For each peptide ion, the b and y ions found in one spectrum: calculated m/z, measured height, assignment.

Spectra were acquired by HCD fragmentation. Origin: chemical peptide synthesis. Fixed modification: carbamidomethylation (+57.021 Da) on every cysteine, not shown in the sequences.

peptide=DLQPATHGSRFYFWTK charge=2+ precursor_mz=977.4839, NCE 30
147.113 13 y1
229.118 19 b2
248.160 13 y2
357.177 7 b3
434.240 16 y3
532.268 75 b10^2
581.308 16 y4
760.868 19 b13^2
799.399 100 y13^2
853.907 21 b14^2
904.431 15 b15^2
919.970 23 y15^2
1063.528 9 b10
1191.595 8 y9
1328.653 12 y10

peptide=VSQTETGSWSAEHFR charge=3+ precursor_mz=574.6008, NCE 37
175.119 31 y1
187.108 16 b2
315.166 17 b3
322.187 20 y2
459.246 33 y3
466.722 7 y7^2
510.238 5 y8^2
538.749 7 y9^2
588.289 25 y4
589.273 21 y10^2
659.326 48 y5
746.358 100 y6
932.437 41 y7
1019.469 25 y8
1076.491 48 y9
1177.538 30 y10

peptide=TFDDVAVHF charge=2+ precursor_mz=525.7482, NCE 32
166.086 6 y1
249.123 22 b2
303.145 100 y2
364.150 6 b3
402.214 13 y3
473.251 18 y4
475.224 1 y8^2
479.177 5 b4
572.319 13 y5
578.246 1 b5
649.283 1 b6
687.346 18 y6
802.373 61 y7
949.441 7 y8

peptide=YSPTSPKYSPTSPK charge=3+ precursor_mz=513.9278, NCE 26
147.113 1 y1
244.166 3 y2
251.103 17 b2
265.153 1 y5^2
308.669 1 y6^2
331.198 1 y3
381.195 1 b7^2
390.200 1 y7^2
432.245 1 y4
454.248 1 y8^2
502.774 2 y9^2
506.243 1 b9^2
529.298 3 y5
546.290 6 y10^2
596.814 5 y11^2
616.330 2 y6
645.340 100 y12^2
648.809 1 b12^2
688.856 25 y13^2
761.383 1 b7
779.393 2 y7
907.488 1 y8
1004.541 3 y9
1091.573 1 y10

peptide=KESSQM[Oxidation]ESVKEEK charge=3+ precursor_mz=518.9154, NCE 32
147.113 95 y1
258.145 100 b2
276.155 72 y2
498.239 44 y8^2
533.293 65 y4
560.267 44 b5
632.361 40 y5
640.295 36 b11^2
649.301 44 y11^2
713.822 70 y12^2
719.393 50 y6
848.436 40 y7
923.378 32 b8